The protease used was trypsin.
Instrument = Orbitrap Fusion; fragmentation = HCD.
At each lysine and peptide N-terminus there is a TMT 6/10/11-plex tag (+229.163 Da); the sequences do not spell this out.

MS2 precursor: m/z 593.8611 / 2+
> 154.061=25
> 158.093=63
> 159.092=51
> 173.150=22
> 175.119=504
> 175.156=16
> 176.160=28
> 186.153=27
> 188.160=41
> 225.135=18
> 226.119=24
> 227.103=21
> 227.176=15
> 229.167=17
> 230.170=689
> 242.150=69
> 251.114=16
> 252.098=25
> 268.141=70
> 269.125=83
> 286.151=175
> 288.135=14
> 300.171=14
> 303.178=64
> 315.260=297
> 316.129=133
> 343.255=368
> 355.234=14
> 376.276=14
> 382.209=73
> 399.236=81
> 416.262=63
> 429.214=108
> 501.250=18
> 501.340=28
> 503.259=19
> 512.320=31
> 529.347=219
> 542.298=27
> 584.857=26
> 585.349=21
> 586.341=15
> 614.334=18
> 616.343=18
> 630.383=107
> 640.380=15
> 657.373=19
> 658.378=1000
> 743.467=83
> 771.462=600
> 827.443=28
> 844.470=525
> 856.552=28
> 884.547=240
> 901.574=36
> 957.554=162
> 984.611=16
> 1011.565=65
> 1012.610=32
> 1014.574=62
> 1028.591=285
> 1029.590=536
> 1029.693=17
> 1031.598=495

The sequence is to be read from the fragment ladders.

The precursor m/z of 593.8611 at charge 2+ translates to a neutral mass of 1185.708 Da.

The y series goes from the C-terminus, and its starting value is water plus a proton (19.018):
y1 175.119: +156.101 = R
y2 303.178: +128.059 = Q
y3 416.262: +113.084 = L/I
y4 529.347: +113.085 = L/I
y6 844.470: +315.123 = a gap consistent with E + W
Gap from the last y ion to MH+: 342.24 = L/I with the terminal +229.16

b ladder, starting at 1.007 for a proton, read from the N-terminus:
b1 343.255: +342.248 = L/I with the terminal +229.16
b3 658.378: +315.123 = a gap consistent with E + W
b4 771.462: +113.084 = L/I
b5 884.547: +113.085 = L/I
b6 1012.610: +128.063 = Q
MH+ less water exceeds the last b ion by 156.09, corresponding to R

Reading, N- to C-terminus: L<gap 315.123>LLQR (unresolved stretches are given as masses). Any L could be I.

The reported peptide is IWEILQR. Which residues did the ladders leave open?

315.123 Da is WE, whose residues add up to 315.122.
Peptide mass: 1185.707 Da (calculated).

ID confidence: high
Peak assignments:
ion	m/z
y1-NH3	158.093
immonium W	159.092
y1	175.119
internal IL	227.176
cleaved tag	230.170
internal LQ	242.150
y2-NH3	286.151
internal WE-CO	288.135
y2	303.178
a1	315.260
internal WE	316.129
b1	343.255
internal ILQ	355.234
y3-NH3	399.236
y3	416.262
internal WEI	429.214
a2	501.340
y4-NH3	512.320
y4	529.347
internal WEIL	542.298
precursor-H2O 2+	584.857
precursor-NH3 2+	585.349
a3	630.383
y5-H2O	640.380
b3	658.378
a4	743.467
b4	771.462
y6-NH3	827.443
y6	844.470
a5	856.552
b5	884.547
a6	984.611
b6	1012.610